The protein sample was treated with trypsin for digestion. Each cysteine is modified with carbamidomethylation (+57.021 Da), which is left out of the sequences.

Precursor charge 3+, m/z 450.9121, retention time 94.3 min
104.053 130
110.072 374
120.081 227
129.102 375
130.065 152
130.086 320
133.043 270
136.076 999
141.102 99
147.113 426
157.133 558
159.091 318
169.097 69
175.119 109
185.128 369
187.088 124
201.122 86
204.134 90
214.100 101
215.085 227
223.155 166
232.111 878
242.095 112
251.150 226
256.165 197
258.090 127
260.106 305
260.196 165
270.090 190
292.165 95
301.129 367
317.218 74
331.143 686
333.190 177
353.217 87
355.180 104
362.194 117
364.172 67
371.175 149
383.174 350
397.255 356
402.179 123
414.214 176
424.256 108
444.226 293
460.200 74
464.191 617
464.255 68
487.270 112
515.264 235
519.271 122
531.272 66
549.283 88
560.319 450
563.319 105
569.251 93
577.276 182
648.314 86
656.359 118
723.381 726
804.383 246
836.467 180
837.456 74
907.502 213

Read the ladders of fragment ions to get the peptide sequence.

The precursor ion at m/z 450.9121 carries charge 3+, so its neutral mass is 1349.714 Da.

y series (read from the C-terminus; start 19.018, water plus a proton):
y1 147.113: +128.095 = K
y2 260.196: +113.083 = L/I
y3 397.255: +137.059 = H
y4 560.319: +163.064 = Y
y5 723.381: +163.062 = Y
y6 836.467: +113.086 = L/I
y7 907.502: +71.035 = A
Subtracting the last y ion from MH+: 443.22 = a stretch of undetermined residues

b fragments, read from the N-terminus, starting with one proton (1.007):
b2 260.106: +259.099 = a gap consistent with C(+57.02) + V, or M + Q
b3 331.143: +71.037 = A
b4 444.226: +113.083 = L/I
b5 515.264: +71.038 = A

That gives [gap 259.099]ALALYYHLK; these steps do not settle the rest. L stands for leucine or isoleucine, which have the same mass.

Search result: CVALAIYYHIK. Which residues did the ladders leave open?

259.099 Da is C(+57.02)V, whose residues add up to 259.099.
The peptide's calculated mass is 1349.717 Da.

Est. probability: 0.99
Assigned peaks: 136.08 (imm(Y)) | 232.11 (a2+) | 723.38 (y5+) | 331.14 (b3+) | 464.19 (internal YYH) | 157.13 (internal AL-CO) | 560.32 (y4+) | 147.11 (y1+) | 129.10 (y1-H2O+) | 110.07 (imm(H)) | 185.13 (internal AL) | 301.13 (internal YH) | 397.26 (y3+) | 130.09 (y1-NH3+) | 260.11 (b2+) | 444.23 (b4+) | 133.04 (a1+) | 515.26 (b5+) | 251.15 (internal HI) | 907.50 (y7+) | 256.17 (internal ALA) | 577.28 (internal IYYH) | 836.47 (y6+) | 414.21 (internal YHI) | 223.16 (internal HI-CO) | 260.20 (y2+) | 362.19 (y5++) | 242.10 (b2-H2O+) | 487.27 (a5+)